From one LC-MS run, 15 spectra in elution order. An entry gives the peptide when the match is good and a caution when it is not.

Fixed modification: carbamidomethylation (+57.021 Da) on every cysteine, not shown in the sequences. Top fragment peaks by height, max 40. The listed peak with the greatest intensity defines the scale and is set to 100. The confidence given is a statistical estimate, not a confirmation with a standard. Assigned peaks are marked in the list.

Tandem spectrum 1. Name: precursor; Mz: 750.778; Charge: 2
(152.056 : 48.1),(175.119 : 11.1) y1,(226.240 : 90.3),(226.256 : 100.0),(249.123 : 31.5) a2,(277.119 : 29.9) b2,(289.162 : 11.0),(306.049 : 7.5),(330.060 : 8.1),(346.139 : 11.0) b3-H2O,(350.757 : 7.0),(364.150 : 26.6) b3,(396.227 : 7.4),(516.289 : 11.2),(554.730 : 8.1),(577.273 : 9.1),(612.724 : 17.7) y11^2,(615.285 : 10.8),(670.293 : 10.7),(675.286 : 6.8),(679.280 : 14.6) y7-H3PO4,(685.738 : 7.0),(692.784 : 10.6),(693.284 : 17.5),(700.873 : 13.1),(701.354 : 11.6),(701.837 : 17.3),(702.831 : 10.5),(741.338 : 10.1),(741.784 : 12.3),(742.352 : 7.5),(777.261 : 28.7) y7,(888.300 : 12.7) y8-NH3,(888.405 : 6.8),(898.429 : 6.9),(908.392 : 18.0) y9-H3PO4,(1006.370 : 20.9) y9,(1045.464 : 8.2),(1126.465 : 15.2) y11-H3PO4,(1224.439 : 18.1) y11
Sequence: FESMTQGM(ox)GS(ph)SSR (speculative, 35%) or FESMTQGM(ox)GSSS(ph)R (speculative, 30%) or FESMTQGM(ox)GSS(ph)SR (speculative, 25%)
Too few site-determining ions to place the modification firmly.

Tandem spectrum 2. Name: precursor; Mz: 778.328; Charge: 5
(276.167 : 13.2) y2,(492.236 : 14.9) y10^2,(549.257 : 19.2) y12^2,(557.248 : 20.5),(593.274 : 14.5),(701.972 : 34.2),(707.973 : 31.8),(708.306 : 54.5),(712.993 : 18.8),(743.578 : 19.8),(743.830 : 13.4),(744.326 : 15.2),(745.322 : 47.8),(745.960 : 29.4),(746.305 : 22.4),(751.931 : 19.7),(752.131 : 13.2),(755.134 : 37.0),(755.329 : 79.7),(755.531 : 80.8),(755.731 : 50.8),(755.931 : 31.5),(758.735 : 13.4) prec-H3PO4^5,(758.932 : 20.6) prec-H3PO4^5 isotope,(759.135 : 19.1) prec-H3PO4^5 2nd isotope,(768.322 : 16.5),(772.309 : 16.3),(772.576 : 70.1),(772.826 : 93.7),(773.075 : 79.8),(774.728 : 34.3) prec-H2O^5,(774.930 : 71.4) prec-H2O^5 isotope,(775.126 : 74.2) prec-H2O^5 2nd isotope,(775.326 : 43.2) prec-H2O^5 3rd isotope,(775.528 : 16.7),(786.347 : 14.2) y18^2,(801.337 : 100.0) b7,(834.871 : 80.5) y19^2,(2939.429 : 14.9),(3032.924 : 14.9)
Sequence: DRDADIDPNEHSSAGKDQST(ph)PGSGGESGGGGGGDNHITR (speculative, 15%) or DRDADIDPNEHS(ph)SAGKDQSTPGSGGESGGGGGGDNHITR (speculative, 15%) or DRDADIDPNEHSS(ph)AGKDQSTPGSGGESGGGGGGDNHITR (speculative, 15%) or DRDADIDPNEHSSAGKDQS(ph)TPGSGGESGGGGGGDNHITR (speculative, 10%)
Too few site-determining ions to place the modification firmly.

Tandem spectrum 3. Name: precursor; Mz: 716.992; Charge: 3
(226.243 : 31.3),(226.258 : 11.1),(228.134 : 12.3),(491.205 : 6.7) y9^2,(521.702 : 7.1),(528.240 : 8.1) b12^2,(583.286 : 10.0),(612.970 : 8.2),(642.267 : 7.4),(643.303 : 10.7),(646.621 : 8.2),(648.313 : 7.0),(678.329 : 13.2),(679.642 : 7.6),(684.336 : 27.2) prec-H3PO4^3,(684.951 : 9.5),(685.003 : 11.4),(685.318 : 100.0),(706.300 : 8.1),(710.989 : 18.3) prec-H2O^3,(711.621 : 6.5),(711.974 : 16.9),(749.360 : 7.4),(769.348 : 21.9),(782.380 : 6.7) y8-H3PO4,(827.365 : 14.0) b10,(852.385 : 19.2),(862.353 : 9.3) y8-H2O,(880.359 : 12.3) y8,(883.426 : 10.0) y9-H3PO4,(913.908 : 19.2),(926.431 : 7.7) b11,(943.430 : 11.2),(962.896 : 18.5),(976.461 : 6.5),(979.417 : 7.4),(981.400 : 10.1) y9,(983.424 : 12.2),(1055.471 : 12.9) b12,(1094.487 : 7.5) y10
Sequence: GSHSGTGGSVVELTSTSS(ph)HGPK (speculative, 25%) or GSHSGTGGSVVELTSTS(ph)SHGPK (speculative, 25%) or GSHSGTGGSVVELTS(ph)TSSHGPK (speculative, 5%) or GSHSGTGGSVVELTST(ph)SSHGPK (speculative, 5%)
Too few site-determining ions to place the modification firmly.

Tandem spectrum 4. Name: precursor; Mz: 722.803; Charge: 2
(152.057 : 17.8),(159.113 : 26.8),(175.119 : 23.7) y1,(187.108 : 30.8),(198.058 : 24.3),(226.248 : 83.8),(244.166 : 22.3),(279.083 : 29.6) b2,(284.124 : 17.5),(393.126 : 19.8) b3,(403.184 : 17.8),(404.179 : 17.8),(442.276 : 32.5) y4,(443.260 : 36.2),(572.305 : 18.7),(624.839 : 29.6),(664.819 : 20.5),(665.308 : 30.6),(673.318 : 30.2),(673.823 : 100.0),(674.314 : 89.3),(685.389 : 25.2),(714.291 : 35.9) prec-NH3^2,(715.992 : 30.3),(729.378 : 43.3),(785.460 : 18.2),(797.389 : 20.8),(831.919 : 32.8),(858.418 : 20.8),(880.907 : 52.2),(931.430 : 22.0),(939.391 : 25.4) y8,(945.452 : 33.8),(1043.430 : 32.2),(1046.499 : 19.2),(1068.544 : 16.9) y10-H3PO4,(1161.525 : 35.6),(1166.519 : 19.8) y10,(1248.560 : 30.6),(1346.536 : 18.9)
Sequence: M(ox)MNLDQSS(ph)PVAR (tentative, 55%) or MM(ox)NLDQS(ph)SPVAR (speculative, 15%) or M(ox)MNLDQS(ph)SPVAR (speculative, 15%)
Too few site-determining ions to place the modification firmly.

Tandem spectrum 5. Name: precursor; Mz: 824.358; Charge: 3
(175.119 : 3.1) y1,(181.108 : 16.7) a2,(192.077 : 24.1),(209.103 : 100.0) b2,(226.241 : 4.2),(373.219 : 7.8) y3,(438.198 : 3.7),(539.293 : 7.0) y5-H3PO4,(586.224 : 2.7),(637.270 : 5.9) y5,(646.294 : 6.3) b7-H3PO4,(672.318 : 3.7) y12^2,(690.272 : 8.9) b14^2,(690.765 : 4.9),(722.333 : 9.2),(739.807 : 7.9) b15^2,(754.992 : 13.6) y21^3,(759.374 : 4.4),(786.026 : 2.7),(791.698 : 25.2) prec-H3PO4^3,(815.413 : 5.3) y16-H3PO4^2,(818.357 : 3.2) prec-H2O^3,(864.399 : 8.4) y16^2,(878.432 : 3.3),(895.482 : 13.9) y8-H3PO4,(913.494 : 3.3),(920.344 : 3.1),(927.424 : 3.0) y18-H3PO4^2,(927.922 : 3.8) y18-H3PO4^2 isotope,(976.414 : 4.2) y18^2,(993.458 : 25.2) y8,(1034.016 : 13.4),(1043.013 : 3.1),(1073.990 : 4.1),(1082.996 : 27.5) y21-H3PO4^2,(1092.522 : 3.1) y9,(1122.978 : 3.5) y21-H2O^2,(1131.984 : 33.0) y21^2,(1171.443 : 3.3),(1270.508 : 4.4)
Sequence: AHPVDGS(ph)PATDGGHVPMKPS(ph)PTR (good, 90%)
Mods: phosphorylation on S7 and phosphorylation on S20
Bonds covered: 9 of 22
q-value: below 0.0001
Order not shown by the fragments: A1-H2, P3-D5, G6-S7, P8-D11, G12-H14, P16-K18, P19-S20, P21-T22

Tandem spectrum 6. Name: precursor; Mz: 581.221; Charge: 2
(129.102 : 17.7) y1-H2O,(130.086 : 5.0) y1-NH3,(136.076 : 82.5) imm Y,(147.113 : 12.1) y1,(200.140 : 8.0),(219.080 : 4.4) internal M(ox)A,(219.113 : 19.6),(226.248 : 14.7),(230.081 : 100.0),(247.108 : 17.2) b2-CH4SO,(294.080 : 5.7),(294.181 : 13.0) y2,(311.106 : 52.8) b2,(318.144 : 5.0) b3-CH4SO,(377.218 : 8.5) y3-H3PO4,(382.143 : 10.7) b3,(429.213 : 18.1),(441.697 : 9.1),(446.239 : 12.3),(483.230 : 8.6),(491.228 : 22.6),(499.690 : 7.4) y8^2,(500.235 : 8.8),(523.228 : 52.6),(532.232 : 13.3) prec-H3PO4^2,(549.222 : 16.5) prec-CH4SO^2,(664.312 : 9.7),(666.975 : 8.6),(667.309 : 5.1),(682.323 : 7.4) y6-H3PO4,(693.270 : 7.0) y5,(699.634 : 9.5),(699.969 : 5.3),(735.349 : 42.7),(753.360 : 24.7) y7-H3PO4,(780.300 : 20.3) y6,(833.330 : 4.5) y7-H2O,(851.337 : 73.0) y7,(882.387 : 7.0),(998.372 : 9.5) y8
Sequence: YM(ox)ASMST(ph)FK (fair, 75%) or YM(ox)ASMS(ph)TFK (speculative, 25%)
Too few site-determining ions to place the modification firmly.

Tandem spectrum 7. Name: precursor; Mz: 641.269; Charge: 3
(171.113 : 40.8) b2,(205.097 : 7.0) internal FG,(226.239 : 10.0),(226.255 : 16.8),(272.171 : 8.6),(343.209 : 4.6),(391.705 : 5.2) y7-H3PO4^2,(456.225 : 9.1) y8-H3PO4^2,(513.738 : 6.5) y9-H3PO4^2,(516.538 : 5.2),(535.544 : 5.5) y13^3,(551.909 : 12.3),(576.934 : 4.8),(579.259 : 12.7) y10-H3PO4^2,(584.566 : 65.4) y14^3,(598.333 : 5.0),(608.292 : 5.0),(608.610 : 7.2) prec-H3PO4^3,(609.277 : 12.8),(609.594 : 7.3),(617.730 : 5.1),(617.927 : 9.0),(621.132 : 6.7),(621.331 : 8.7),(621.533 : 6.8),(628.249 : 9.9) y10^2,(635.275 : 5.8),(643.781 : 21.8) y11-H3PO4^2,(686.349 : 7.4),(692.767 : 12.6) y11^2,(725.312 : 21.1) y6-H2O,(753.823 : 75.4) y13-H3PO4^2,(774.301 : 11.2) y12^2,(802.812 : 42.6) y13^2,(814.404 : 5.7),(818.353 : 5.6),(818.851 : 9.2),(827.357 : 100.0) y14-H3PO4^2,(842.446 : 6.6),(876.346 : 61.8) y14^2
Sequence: AVFGYEMDEHRASS(ph)SR (speculative, 35%) or AVFGYEMDEHRASSS(ph)R (speculative, 35%) or AVFGYEMDEHRAS(ph)SSR (speculative, 25%)
Too few site-determining ions to place the modification firmly.

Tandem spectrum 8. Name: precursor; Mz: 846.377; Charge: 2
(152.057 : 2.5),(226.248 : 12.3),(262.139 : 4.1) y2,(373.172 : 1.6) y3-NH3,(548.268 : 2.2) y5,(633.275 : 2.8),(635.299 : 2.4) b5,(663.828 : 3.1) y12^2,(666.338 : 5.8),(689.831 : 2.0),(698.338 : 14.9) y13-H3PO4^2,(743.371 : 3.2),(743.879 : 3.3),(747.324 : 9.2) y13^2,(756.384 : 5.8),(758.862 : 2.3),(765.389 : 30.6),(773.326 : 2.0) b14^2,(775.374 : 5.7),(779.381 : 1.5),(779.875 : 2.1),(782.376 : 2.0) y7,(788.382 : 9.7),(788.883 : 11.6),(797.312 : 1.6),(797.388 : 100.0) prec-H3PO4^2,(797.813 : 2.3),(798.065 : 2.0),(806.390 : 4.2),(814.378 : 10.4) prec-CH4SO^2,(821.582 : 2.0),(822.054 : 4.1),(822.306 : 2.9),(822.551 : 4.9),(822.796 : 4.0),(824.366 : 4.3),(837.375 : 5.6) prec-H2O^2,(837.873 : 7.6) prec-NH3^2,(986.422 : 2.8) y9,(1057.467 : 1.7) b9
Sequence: TPS(ph)RLAGM(ox)FSGTQDK (good, 90%) or T(ph)PSRLAGM(ox)FSGTQDK (speculative, 5%)
Too few site-determining ions to place the modification firmly.
Mods: phosphorylation on S3 and oxidation on M8
Bonds covered: 9 of 14
Order not shown by the fragments: T1-P2, R4-L5, G7-M8, G11-Q13

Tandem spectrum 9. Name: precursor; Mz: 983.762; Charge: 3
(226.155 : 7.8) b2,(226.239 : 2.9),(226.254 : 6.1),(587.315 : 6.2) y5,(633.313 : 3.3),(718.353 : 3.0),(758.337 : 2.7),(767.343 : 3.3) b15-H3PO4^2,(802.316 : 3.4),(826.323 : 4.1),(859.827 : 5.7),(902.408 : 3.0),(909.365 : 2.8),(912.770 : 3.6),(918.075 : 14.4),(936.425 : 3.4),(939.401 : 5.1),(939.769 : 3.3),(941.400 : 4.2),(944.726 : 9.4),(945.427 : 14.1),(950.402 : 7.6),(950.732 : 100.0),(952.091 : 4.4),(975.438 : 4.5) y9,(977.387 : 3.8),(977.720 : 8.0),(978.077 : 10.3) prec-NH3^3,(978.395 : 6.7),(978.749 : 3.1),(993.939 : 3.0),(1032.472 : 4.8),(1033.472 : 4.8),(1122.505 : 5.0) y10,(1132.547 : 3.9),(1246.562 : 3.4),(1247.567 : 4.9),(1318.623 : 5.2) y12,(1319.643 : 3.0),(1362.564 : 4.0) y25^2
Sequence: KPPPPPPHTS(ph)SSSSS(ph)PVFDDASPQQSK (speculative, 10%) or KPPPPPPHTSS(ph)SSSS(ph)PVFDDASPQQSK (speculative, 10%) or KPPPPPPHTSSSS(ph)SS(ph)PVFDDASPQQSK (speculative, 5%) or KPPPPPPHTSSS(ph)SSS(ph)PVFDDASPQQSK (speculative, 5%)
Too few site-determining ions to place the modification firmly.

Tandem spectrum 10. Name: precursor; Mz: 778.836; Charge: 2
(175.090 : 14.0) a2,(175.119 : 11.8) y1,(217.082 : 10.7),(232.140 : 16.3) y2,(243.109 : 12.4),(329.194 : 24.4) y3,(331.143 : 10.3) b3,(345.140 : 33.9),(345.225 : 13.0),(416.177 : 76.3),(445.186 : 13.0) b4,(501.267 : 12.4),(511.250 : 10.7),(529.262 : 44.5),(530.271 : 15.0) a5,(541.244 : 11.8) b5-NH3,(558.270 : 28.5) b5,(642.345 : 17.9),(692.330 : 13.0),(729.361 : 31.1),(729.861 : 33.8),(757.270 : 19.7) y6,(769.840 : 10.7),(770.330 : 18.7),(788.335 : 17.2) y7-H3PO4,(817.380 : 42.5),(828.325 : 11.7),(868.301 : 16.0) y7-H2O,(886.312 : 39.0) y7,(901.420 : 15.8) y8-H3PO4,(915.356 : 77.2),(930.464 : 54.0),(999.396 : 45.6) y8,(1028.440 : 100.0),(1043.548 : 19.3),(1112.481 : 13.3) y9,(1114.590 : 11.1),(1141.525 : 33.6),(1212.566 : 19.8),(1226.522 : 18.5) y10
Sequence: AMQNLIENM(ox)S(ph)PGR (firm, 99%)
Mods: oxidation on M9 and phosphorylation on S10
Bonds covered: 8 of 12
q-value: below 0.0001
Order not shown by the fragments: A1-Q3, N8-S10

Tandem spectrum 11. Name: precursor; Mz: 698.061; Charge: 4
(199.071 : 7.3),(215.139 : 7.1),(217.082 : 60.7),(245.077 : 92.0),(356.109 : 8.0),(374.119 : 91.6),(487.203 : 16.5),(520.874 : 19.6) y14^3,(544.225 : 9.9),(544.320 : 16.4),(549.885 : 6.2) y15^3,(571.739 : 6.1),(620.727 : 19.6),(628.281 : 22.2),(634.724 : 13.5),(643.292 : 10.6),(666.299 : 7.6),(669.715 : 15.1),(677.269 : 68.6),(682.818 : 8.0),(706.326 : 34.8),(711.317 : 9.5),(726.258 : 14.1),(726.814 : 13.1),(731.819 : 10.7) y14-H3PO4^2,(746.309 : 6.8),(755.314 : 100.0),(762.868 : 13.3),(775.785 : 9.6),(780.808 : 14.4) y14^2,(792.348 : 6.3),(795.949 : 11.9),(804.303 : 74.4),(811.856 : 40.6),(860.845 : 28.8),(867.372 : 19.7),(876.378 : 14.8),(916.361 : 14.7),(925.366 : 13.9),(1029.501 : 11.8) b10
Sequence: TATSFHSTPVLSPMGS(ph)PPHSHSSM(ox)GR (speculative, 20%) or TATSFHSTPVLSPM(ox)GS(ph)PPHSHSSMGR (speculative, 15%) or TATSFHSTPVLSPMGSPPHSHSS(ph)M(ox)GR (speculative, 10%) or TATSFHSTPVLSPMGSPPHSHS(ph)SM(ox)GR (speculative, 10%)
Too few site-determining ions to place the modification firmly.

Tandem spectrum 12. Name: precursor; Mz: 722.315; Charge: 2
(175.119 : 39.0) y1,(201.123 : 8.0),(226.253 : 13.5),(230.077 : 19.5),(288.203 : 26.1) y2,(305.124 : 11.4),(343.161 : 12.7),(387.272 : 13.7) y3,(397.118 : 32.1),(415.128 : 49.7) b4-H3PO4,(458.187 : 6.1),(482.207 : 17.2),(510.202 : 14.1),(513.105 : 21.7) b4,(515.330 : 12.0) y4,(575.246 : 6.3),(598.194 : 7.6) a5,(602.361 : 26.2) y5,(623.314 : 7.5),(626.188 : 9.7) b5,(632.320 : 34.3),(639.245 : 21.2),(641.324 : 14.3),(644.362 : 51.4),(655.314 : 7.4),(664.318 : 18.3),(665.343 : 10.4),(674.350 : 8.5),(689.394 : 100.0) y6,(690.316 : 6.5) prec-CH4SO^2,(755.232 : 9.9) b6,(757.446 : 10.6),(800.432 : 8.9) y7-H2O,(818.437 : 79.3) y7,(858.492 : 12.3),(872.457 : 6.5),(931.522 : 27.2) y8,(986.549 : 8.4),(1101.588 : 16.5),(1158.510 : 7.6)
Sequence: (pyro)-QSS(ph)M(ox)LESSQVIR (tentative, 60%) or (pyro)-QS(ph)SM(ox)LESSQVIR (tentative, 40%)
Too few site-determining ions to place the modification firmly.

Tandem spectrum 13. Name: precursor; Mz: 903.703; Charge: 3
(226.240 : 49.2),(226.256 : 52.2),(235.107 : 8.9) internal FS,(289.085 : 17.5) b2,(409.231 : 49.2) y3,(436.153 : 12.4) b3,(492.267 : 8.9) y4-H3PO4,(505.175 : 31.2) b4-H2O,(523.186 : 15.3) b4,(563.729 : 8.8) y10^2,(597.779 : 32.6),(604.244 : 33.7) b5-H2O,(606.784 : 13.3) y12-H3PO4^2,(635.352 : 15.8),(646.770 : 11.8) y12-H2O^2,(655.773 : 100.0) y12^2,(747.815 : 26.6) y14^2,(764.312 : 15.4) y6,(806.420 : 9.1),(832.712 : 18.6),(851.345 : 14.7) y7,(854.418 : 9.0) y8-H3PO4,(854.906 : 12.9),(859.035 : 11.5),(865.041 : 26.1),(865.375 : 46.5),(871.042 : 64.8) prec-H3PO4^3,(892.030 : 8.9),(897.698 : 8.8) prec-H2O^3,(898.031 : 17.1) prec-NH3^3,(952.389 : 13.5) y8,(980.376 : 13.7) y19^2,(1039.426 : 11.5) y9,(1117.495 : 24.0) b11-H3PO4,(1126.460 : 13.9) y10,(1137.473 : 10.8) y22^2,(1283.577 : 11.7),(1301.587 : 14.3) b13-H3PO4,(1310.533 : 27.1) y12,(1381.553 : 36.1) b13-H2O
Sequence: (ac)-MDFSVKPSGGS(ph)PSPSSSTSSST(ph)PHR (tentative, 60%) or (ac)-MDFSVKPS(ph)GGSPSPSSSTSSST(ph)PHR (speculative, 20%)
Too few site-determining ions to place the modification firmly.

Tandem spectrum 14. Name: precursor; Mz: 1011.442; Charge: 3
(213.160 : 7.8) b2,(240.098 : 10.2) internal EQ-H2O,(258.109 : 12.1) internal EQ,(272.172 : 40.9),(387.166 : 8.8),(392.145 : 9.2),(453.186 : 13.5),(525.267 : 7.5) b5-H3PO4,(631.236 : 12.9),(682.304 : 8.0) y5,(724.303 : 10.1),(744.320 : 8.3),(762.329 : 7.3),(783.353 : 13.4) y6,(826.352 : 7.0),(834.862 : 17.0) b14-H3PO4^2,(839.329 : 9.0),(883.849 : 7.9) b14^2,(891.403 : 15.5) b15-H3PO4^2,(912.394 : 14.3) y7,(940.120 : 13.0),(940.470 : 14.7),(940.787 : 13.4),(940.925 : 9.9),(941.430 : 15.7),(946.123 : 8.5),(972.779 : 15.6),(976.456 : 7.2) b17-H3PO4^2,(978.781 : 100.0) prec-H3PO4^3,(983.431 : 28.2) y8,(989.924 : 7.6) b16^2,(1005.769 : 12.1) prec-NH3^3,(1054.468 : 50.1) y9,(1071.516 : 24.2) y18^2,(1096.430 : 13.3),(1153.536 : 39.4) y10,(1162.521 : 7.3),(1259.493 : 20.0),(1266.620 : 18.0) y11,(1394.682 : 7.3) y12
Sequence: IVS(ph)ENST(ph)PVHHNYQIVAAETYEQDK (tentative, 40%) or IVS(ph)ENS(ph)TPVHHNYQIVAAETYEQDK (speculative, 20%) or LVS(ph)ENS(ph)TPVHHNYQIVAAETYEQDK (speculative, 20%) or IVSENS(ph)T(ph)PVHHNYQIVAAETYEQDK (speculative, 5%)

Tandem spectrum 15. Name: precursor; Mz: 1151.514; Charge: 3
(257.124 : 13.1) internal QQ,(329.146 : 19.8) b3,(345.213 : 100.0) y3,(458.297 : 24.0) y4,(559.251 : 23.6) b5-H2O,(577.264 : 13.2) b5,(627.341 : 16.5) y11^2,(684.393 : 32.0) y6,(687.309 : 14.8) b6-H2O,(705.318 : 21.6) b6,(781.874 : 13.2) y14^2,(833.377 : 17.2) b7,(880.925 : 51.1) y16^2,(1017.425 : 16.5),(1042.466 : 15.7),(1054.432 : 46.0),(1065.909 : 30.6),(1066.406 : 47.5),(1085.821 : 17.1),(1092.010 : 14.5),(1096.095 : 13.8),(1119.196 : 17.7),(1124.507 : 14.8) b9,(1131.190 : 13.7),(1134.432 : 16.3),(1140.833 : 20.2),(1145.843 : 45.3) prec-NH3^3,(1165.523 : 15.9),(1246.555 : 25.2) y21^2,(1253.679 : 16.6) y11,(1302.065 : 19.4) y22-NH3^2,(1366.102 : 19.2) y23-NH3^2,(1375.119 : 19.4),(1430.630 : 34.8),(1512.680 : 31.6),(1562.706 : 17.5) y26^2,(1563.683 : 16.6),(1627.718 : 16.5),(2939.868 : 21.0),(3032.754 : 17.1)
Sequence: AQETFQQQYM(ox)EYEPTGAT(ph)PTKNEPEIPTK (fair, 80%) or AQETFQQQYM(ox)EYEPT(ph)GATPTKNEPEIPTK (speculative, 5%)
Too few site-determining ions to place the modification firmly.

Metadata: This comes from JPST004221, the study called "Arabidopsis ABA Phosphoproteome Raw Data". Species sampled: Arabidopsis thaliana. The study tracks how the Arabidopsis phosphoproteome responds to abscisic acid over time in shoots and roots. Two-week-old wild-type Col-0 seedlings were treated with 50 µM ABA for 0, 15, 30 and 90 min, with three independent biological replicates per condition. Sample conditions: strain: Col-0; genotype: wild type; material: root; treatment: abscisic acid (ABA); dose: 50 µM; time: 0 min; extract: phosphopeptide enrichment (HAMMOC). Proteolytic enzyme: trypsin. Acquired on Q Exactive with HCD.